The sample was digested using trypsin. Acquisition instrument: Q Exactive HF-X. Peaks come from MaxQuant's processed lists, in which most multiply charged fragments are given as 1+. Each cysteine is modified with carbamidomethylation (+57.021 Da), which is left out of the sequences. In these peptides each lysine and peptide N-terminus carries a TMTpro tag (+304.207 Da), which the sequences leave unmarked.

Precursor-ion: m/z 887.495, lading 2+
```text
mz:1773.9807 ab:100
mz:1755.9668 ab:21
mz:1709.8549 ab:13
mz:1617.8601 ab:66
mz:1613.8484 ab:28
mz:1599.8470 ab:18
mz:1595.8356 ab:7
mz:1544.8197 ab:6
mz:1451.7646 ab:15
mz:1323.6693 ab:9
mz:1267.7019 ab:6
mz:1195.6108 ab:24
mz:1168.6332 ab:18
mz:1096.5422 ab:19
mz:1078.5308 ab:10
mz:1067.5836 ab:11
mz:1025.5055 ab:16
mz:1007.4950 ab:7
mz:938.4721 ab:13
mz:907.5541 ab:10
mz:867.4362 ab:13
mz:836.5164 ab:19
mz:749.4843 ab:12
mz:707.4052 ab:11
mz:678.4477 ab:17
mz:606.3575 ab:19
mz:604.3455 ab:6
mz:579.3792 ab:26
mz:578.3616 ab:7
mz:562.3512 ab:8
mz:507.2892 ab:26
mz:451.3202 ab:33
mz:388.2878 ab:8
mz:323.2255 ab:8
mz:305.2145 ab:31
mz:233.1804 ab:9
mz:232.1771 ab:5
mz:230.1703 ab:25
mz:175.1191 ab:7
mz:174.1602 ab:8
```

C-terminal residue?
Residue: lysine (K).

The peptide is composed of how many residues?
Peptide length = 10 residues.

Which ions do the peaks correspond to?
1773.98 -> prec | 451.32 -> y1 | 305.21 -> tag ion | 579.38 -> y2 | 507.29 -> b1 | 1195.61 -> b8 | 1096.54 -> b7 | 836.52 -> y5 | 606.36 -> b2 | 1168.63 -> y8 | 678.45 -> y3 | 1025.51 -> b6 | 867.44 -> b4 | 938.47 -> b5 | 749.48 -> y4 | 707.41 -> b3 | 1067.58 -> y7 | 1078.53 -> b7-H2O | 907.55 -> y6 | 1323.67 -> b9 | 562.35 -> y2-NH3 | 578.36 -> a2 | 1007.50 -> b6-H2O | 1267.70 -> y9

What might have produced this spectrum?
W[Oxidation]VTCASAVQK
Assignment confidence: 0.90
Next best: none in contention